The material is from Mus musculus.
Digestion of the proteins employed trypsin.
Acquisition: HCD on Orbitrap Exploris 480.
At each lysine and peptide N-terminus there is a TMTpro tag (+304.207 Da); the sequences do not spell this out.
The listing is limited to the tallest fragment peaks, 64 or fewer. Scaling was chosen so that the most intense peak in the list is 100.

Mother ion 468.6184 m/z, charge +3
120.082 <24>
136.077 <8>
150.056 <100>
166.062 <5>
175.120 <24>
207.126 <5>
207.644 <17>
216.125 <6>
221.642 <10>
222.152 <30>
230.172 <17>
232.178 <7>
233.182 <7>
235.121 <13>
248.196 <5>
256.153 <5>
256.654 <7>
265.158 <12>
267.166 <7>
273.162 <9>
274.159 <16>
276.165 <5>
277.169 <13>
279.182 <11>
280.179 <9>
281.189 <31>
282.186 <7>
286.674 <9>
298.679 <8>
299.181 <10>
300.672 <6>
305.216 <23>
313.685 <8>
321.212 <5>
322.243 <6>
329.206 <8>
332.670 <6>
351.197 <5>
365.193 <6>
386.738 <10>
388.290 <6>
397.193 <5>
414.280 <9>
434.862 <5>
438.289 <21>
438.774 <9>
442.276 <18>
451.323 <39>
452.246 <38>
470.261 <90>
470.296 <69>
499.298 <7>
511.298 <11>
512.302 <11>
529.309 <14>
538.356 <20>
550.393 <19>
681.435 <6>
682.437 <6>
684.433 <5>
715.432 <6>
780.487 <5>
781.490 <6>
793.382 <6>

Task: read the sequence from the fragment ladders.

The precursor at m/z 468.6184, charge 3+, has a neutral mass of 1402.833 Da.

y ladder (C-terminus first), start = water + proton (19.018):
y1 451.323: +432.305 = K(+304.21)
y2 550.393: +99.070 = V
y3 681.435: +131.042 = M
Subtract the last y ion from the whole peptide (MH+): 722.41 = a stretch of undetermined residues

b ladder, read from the N-terminal end, beginning with a proton (1.007):
b1 442.276: +441.269 = H with the terminal +304.21
b2 529.309: +87.033 = S

Across the two ladders, b 529.309 to the complement of y 681.435: 194.10 = perhaps P + P

Together the steps give HS{194.10}MVK, with each open stretch written as its mass.

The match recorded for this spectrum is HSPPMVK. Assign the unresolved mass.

- PP: calculated 194.106, observed 194.10
The peptide's calculated mass is 1402.825 Da.

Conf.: strong
Ion assignments:
* 451.323 = y(1)
* 305.216 = intact tag
* 550.393 = y(2)
* 442.276 = b(1)
* 529.309 = b(2)
* 265.158 = b(2) 2+
* 511.298 = b(2)-H2O
* 221.642 = b(1) 2+
* 414.280 = a(1)
* 313.685 = b(3) 2+
* 681.435 = y(3)
* 256.153 = b(2)-H2O 2+